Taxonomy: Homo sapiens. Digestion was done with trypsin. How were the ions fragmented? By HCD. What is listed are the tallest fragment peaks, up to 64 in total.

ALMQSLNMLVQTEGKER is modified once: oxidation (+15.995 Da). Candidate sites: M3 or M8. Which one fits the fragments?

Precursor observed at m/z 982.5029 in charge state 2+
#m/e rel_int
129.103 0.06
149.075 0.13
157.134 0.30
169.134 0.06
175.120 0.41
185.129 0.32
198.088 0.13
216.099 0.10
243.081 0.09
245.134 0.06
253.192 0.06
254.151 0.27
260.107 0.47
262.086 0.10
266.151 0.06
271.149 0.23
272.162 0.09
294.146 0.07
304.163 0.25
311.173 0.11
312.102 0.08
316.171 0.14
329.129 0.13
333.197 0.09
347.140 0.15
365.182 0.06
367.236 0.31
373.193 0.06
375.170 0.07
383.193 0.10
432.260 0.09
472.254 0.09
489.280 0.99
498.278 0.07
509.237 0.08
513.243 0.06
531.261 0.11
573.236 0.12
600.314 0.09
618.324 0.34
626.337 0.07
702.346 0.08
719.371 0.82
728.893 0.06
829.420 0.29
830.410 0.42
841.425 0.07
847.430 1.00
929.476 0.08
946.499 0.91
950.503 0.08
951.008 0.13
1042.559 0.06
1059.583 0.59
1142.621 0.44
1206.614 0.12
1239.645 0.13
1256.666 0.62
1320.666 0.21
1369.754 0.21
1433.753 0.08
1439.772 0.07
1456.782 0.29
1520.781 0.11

b3 at 316.171, y10 at 1206.614 and y11 at 1320.666: consistent with M8, not with M3. ALMQSLNM[+15.9949]LVQTEGKER, modified at M8.

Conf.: 0.99
Peaks accounted for:
  157.134 a2
  175.120 y1
  185.129 b2
  198.088 QS-H2O internal
  216.099 QS internal
  245.134 LM internal
  260.107 MQ internal
  262.086 NM[+15.9949] internal
  304.163 y2
  316.171 b3
  329.129 MQS-H2O internal
  347.140 MQS internal
  373.193 LMQ internal
  375.170 LNM[+15.9949] internal
  432.260 y3
  472.254 y4-NH3
  489.280 y4
  531.261 b5
  600.314 y5-H2O
  618.324 y5
  626.337 b6-H2O
  702.346 y6-NH3
  719.371 y6
  829.420 y7-H2O
  830.410 y7-NH3
  841.425 b8-CH4SO
  847.430 y7
  929.476 y8-NH3
  946.499 y8
  950.503 precursor-CH4SO++
  951.008 precursor-CH4SO++ isotope
  1042.559 y9-NH3
  1059.583 y9
  1142.621 y10-CH4SO
  1206.614 y10
  1256.666 y11-CH4SO
  1320.666 y11
  1369.754 y12-CH4SO
  1433.753 y12
  1456.782 y13-CH4SO
  1520.781 y13